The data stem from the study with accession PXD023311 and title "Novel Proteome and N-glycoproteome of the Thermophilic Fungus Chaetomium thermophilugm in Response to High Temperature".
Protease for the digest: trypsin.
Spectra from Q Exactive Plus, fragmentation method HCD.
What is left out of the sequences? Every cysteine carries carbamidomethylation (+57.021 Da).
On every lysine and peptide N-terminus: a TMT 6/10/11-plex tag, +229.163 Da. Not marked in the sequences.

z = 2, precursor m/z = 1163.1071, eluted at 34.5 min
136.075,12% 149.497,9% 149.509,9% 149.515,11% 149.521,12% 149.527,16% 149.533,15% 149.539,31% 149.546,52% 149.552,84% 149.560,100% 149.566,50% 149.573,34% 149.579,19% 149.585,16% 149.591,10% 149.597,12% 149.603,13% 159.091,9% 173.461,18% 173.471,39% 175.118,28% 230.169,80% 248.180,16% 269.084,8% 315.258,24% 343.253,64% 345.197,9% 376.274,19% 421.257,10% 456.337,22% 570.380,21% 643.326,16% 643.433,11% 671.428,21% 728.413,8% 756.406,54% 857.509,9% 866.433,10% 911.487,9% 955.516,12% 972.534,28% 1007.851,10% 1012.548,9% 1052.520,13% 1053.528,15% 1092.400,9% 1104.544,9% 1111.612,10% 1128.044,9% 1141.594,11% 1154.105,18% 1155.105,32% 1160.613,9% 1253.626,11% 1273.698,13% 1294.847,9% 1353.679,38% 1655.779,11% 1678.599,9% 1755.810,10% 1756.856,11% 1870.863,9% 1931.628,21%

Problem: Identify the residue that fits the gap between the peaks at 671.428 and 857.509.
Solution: With a residue mass of 186.079, tryptophan (W) matches the gap of 186.081.

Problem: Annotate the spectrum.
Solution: 159.091: immonium W, 175.118: y1, 230.169: tag ion, 315.258: a1, 343.253: b1, 421.257: y3, 456.337: b2, 570.380: b3, 643.433: a4, 671.428: b4, 857.509: b5, 866.433: y7, 955.516: b6-17, 972.534: b6, 1052.520: y8, 1053.528: y8+i, 1154.105: prec-18^2, 1160.613: b8, 1273.698: b9, 1353.679: y11

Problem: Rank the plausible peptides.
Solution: ILNTWDTSLWTQSEFVR
Chance of being right: 99%
Other contenders: none found

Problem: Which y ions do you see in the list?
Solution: y1, y3, y7, y8 and y11.